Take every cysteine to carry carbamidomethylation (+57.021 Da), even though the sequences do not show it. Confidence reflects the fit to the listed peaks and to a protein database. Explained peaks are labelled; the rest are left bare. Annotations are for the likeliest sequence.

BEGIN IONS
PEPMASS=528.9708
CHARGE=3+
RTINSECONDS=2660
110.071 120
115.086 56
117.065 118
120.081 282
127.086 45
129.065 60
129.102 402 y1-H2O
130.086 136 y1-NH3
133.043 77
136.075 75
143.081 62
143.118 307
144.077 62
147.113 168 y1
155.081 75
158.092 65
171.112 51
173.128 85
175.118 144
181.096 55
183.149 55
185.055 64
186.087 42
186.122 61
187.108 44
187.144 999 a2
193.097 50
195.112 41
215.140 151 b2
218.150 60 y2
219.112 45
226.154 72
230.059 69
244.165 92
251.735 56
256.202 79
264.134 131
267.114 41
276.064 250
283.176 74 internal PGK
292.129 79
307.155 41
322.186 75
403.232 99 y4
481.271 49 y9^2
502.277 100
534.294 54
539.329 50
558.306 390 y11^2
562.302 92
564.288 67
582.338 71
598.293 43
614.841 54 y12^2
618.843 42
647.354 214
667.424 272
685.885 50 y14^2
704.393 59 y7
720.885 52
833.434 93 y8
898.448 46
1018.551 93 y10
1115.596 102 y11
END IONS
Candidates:
#1 TIAALPGKESTLGQAK 99%
Precursor error: +1.4 ppm
Matched intensity: 41%
Bonds covered: 10 of 15
Organism: Mus musculus
Measured neutral mass: 1583.891 Da
Residues the ladder does not order: T1-I2, S10-L12, G13-Q14

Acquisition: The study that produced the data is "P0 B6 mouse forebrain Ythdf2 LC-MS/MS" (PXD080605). Sampled organism(s): Mus musculus. The study identifies proteins that interact with the m6A reader Ythdf2 in newborn (P0) mouse forebrain, and asks how m6A loss changes these interactions. Forebrain lysates from Mettl14 Nestin-Cre conditional knockout and wild-type mice were immunoprecipitated with an anti-Ythdf2 antibody or with control IgG, and the bound proteins were analysed by LC-MS/MS. Conditions of this sample: strain: C57BL/6; material: forebrain; time: postnatal day 0; genotype: wild type; treatment: Ythdf2 antibody pull-down; extract: co-immunoprecipitation, in-gel digest. Proteolytic enzyme: trypsin. Spectra were recorded on Q Exactive Plus using HCD fragmentation.